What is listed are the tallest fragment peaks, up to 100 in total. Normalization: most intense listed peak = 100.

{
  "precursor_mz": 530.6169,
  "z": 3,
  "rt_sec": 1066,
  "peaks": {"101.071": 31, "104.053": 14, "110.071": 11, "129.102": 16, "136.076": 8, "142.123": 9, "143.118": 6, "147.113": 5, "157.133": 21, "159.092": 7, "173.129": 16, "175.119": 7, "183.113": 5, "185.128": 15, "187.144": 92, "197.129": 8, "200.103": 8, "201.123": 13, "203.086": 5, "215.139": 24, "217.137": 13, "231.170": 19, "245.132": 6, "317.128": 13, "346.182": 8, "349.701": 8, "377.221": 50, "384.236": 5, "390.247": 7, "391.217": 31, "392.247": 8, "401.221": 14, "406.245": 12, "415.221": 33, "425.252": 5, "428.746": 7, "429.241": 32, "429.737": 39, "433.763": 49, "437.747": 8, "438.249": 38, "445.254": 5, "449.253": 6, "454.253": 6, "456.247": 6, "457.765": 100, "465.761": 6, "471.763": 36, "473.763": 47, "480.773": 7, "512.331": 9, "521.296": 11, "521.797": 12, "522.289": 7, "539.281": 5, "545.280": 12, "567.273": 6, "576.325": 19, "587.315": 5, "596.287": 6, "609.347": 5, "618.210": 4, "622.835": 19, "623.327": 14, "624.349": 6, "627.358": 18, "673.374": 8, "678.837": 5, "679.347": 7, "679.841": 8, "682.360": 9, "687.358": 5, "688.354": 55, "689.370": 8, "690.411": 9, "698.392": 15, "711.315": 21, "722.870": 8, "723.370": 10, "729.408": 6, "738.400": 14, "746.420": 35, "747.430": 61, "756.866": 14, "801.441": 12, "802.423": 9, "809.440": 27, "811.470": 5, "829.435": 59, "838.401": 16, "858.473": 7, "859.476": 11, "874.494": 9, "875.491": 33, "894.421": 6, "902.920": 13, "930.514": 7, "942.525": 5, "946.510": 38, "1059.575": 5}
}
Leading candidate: TIMANIHANAVAHAR
Est. probability: 0.99
PTMs: none
Formula: C67H112N24O19S
Intensity explained: 19%
Backbone bonds with an ion: 8 of 14
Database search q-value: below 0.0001
From protein: Glutamate dehydrogenase (Amuc_2051, B2UP90)
Protein positions: 404-418
Order not shown by the fragments: T1-I2, I6-H7, N9-V11, A12-A14
Peak identities: 104.053 [immonium M] | 110.071 [immonium H] | 175.119 [y1] | 187.144 [a2] | 197.129 [b2-H2O] | 215.139 [b2] | 317.128 [int(MAN)] | 346.182 [b3] | 454.253 [y4] | 587.315 [y11++] | 622.835 [y12++] | 679.841 [y13-NH3++] | 688.354 [y13++] | 738.400 [y7] | 809.440 [y8] | 1059.575 [y10]

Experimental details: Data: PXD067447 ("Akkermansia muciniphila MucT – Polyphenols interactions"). Taxon: Akkermansia muciniphila ATCC BAA-835. Cell pellets lysed by sonication in Tris buffer, proteins reduced, alkylated and trypsin digested; peptides analysed by nanoLC-MS/MS on an nLC1000 with an Orbitrap Exploris 480. The protease used was trypsin. Instrument = Orbitrap Exploris 480; fragmentation = HCD.